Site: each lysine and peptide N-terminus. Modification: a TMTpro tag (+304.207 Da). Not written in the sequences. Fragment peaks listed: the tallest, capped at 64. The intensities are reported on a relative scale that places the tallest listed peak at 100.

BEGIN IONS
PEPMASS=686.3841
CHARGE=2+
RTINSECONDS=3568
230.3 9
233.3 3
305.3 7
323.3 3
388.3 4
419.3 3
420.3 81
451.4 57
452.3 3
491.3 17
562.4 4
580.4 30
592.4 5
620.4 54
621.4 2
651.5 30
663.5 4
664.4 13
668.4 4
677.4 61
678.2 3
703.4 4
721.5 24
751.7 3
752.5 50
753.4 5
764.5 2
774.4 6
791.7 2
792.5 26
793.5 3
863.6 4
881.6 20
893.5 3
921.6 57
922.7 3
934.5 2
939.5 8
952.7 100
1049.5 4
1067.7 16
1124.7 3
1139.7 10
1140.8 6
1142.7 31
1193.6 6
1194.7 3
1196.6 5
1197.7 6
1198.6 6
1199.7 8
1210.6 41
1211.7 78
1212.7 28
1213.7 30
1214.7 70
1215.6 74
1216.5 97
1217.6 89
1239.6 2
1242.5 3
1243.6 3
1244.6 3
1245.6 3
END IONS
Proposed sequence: DAETAEK, probability 99%
Modified residues: only the fixed ones
Chemical formula: C46[13C]14H100N10[15N]4O21
Theoretical neutral mass: 1370.7539 Da
Precursor mass error: -0.2 ppm
Matched intensity: 48%
Bond coverage: 6 of 6
From protein: Immunoglobulin G-binding protein G (spg, P06654)
Protein's organism: Streptococcus sp.
Fragment matches: 451.4 -> y(1) +K | 580.4 -> y(2) +E | 651.5 -> y(3) +A | 752.5 -> y(4) +T | 881.6 -> y(5) +E | 952.7 -> y(6) +A | 420.3 -> b(1) +D | 491.3 -> b(2) +A | 620.4 -> b(3) +E | 721.5 -> b(4) +T | 792.5 -> b(5) +A | 921.6 -> b(6) +E | 562.4 -> y(2)-18 | 863.6 -> y(5)-18 | 934.5 -> y(6)-18 | 703.4 -> b(4)-18 | 774.4 -> b(5)-18 | 592.4 -> a(3) | 764.5 -> a(5) | 677.4 -> prec-18(2+) | 452.3 -> y(1) iso1 | 621.4 -> b(3) iso1 | 753.4 -> y(4) iso1 | 793.5 -> b(5) iso1 | 922.7 -> b(6) iso1

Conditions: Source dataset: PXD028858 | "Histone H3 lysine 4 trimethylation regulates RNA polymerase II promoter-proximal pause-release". Sample organism: Mus musculus. The protease used was trypsin. Instrument: Orbitrap Fusion Lumos (fragmentation by CID). Fragment m/z values are accurate only to about 0.5.